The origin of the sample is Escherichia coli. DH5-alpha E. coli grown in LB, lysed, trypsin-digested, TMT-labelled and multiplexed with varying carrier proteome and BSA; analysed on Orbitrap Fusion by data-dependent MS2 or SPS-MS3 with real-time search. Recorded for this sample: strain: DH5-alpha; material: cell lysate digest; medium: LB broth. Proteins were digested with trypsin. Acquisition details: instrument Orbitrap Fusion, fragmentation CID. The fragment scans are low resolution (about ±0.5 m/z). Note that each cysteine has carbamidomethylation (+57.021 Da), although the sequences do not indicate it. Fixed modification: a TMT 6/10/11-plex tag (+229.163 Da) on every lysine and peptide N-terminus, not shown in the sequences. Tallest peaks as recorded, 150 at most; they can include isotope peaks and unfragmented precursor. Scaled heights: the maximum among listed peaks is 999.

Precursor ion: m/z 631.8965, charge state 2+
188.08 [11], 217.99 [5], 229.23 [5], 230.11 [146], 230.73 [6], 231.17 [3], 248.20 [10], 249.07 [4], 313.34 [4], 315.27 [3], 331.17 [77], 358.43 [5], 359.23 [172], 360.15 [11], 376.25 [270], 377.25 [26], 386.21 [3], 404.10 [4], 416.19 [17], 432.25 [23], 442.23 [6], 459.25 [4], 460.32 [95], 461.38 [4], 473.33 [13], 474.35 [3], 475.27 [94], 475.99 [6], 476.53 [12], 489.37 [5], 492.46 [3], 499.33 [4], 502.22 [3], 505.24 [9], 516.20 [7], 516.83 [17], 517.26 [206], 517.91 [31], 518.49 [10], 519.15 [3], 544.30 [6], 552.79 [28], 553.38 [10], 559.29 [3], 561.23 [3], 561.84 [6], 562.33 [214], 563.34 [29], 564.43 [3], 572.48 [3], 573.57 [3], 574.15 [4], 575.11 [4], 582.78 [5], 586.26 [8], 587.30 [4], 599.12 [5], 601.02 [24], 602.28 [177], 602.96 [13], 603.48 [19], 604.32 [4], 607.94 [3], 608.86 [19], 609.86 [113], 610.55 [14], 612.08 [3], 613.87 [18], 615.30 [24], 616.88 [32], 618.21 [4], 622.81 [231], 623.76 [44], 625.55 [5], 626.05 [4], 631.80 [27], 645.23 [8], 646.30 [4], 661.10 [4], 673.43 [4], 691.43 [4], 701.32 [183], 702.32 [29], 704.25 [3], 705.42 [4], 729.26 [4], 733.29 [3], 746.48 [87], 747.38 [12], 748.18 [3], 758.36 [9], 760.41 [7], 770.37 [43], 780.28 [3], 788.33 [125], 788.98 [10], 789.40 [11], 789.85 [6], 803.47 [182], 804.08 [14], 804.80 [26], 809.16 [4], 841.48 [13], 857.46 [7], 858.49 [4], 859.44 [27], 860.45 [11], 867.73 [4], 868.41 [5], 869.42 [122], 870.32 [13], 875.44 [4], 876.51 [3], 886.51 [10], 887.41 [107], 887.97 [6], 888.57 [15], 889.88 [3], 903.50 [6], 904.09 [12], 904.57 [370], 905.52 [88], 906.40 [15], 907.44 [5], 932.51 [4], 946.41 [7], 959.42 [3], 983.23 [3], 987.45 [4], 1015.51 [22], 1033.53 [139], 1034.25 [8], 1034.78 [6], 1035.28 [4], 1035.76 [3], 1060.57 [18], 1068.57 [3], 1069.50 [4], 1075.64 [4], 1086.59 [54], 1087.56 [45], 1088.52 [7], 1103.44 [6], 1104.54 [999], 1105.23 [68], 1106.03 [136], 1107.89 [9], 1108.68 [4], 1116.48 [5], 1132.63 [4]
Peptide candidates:
1) ETGIASVK [0.98]
Modified residues: only the fixed ones
Formula: C50[13C]8H101N11[15N]2O17
Theoretical neutral mass: 1261.7647 Da
Error: +10.8 ppm
Explained intensity: 50%
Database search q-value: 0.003
Observed mass: 1261.778 Da
Residues the ladder does not order: I4-A5
Assignments:
y7: 904.57
y1: 376.25
parent-H2O^2: 622.81
y3: 562.33
b3: 517.26
b5: 701.32
y6: 803.47
b1 or y1-NH3: 359.23
b6: 788.33
b7-H2O: 869.42
b7: 887.41
b2: 460.32
y2: 475.27
y7 13C: 905.52
y5: 746.48
a1: 331.17
b6-H2O: 770.37
b5 13C: 702.32
y3 13C: 563.34
a7: 859.44
y1 13C: 377.25
y4-H2O: 615.30
a2: 432.25
b7-H2O 13C: 870.32
y5 13C: 747.38
b2 13C: 461.38